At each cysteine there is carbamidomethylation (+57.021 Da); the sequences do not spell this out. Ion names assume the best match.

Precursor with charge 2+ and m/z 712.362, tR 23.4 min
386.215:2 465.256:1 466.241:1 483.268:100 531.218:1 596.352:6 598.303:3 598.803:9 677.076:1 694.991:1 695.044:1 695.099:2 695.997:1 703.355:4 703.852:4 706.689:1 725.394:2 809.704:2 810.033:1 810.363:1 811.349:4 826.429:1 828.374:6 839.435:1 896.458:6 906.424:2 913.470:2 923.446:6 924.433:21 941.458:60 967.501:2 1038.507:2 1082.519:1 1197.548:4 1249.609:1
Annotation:
* 483.268 = y4
* 941.458 = b9
* 924.433 = b9-NH3
* 923.446 = b9-H2O
* 828.374 = b8
* 596.352 = y5
* 896.458 = y8
* 703.852 = prec-NH3^2
* 811.349 = b8-NH3
* 703.355 = prec-H2O^2
* 1197.548 = y11
* 386.215 = y3
* 725.394 = y6
* 1038.507 = b10
* 967.501 = y9
* 1249.609 = b12
* 839.435 = y7
* 465.256 = y4-H2O
* 466.241 = y4-NH3
* 810.363 = b8-H2O
* 1082.519 = y10
First choice: IIDDAGNELPPNR
Posterior probability: 0.99
Could also be: -
Mods: none
Formula: C60H98N18O22
Calculated mass: 1422.7103 Da
Matched intensity: 89%
Termini: one end was not made by the enzyme

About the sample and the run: Source species: Staphylococcus aureus. Experimental condition: strain: USA300 JE2; material: cells; medium: tryptic soy agar with 100 mM MgCl2; time: 24 h growth; extract: streptavidin enrichment of probe-labelled proteins. The protein sample was treated with trypsin for digestion. MS2 spectra: CID, acquired on LTQ Orbitrap.